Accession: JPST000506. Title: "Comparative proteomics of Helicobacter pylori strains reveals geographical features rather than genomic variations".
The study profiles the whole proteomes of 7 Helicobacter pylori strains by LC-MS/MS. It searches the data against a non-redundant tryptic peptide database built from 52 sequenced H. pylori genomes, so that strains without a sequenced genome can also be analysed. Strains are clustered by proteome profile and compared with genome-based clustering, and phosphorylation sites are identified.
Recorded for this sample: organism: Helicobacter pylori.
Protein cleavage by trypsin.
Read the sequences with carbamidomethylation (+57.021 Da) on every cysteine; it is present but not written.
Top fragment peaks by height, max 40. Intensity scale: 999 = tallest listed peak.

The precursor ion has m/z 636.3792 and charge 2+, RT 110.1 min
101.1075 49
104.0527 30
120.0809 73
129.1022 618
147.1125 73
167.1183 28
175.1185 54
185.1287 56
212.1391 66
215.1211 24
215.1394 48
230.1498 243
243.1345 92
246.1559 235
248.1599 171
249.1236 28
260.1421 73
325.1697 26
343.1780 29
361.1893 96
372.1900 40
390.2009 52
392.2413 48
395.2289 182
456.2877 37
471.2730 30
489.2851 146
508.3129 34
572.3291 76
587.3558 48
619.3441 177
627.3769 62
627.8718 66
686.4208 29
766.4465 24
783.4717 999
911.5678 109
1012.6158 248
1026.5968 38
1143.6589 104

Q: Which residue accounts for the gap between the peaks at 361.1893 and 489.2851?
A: The gap amounts to 128.0958; the matching residue is lysine (K) at residue mass 128.0950.

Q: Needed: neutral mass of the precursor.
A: It comes to 1270.744 Da, via (m/z − 1.00728) × 2.

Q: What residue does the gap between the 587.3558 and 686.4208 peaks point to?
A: Observed 99.0650, residue mass 99.0684, matched to valine (V).

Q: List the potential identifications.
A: KMTKPVVIEAR [99%]

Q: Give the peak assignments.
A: 175.1185 is y1+ | 246.1559 is y2+ | 587.3558 is y5+ | 686.4208 is y6+ | 783.4717 is y7+ | 392.2413 is y7++ | 911.5678 is y8+ | 456.2877 is y8++ | 1012.6158 is y9+ | 1143.6589 is y10+ | 572.3291 is y10++ | 260.1421 is b2+ | 361.1893 is b3+ | 489.2851 is b4+ | 1026.5968 is b9+ | 766.4465 is y7-NH3+ | 343.1780 is b3-H2O+ | 471.2730 is b4-H2O+ | 101.1075 is a1+ | 627.3769 is parent-H2O++ | 627.8718 is parent-NH3++ | 212.1391 is internal-TK-H2O | 215.1394 is internal-IE-CO | 230.1498 is internal-TK | 243.1345 is internal-IE | 104.0527 is imm(M)

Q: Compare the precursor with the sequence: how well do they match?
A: Calc. m/z 636.3788, error +0.6 ppm.

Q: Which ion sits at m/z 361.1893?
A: The identity of the m/z 361.1893 peak is b3+: the first 3 residues (KMT), charge 1+.

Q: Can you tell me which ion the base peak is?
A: The signal at m/z 783.4717 is annotated y7+: the last 7 residues (PVVIEAR), charge 1+.